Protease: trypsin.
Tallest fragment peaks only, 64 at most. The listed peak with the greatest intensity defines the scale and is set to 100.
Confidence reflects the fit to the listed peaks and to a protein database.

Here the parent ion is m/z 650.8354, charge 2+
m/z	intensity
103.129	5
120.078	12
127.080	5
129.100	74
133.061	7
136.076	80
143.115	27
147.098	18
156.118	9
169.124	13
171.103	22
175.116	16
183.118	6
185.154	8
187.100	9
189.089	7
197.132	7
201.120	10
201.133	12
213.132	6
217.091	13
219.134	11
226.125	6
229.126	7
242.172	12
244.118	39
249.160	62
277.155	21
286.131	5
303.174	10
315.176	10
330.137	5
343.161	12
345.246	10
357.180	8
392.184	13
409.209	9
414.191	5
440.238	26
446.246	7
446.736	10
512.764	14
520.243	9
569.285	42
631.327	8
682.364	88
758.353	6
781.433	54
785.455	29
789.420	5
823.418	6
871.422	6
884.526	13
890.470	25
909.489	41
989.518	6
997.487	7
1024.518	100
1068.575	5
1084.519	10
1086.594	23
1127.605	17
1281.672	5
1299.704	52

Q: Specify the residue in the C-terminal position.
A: R, arginine.

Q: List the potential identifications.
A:
1. YLDQVLEHQR - 0.99

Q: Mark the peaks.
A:
ion	m/z
y8+	1024.52
y5+	682.36
Imm-Y	136.08
a2+	249.16
y6+	781.43
y4+	569.29
y7+	909.49
y3+	440.24
b2+	277.16
y1+	175.12
y8++	512.76
b3+	392.18
internal-DQV	343.16
y7-NH3++	446.74
y2+	303.17
b4+	520.24
internal-LDQ	357.18
y7-H2O++	446.25

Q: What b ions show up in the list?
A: b2, b3 and b4.

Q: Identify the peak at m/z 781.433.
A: The ion y6+ accounts for m/z 781.433: the last 6 residues (VLEHQR), charge 1+.